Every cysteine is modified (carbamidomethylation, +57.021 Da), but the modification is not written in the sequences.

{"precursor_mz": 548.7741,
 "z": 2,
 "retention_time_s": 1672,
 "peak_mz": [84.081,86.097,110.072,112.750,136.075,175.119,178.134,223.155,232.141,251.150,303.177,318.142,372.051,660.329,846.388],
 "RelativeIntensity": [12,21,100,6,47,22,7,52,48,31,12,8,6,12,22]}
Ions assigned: Imm-H (110.07) | a2 (223.16) | y2 (232.14) | b2 (251.15) | y1 (175.12) | y8 (846.39) | Imm-L/I (86.10) | y6 (660.33)
Hits:
* HLADLEADGR	90%
Modified residues: none; Elemental formula: C45H73N15O17; Precursor error: +2.5 ppm; Explained intensity: 76%; Bonds covered: 4 of 9; Precursor neutral mass: 1095.534 Da

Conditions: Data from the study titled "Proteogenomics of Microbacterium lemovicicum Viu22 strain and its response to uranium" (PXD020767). Sample: Microbacterium sp. LEw-1055. Sample details: strain: Viu22. Enzyme: trypsin. Recorded on Q Exactive HF.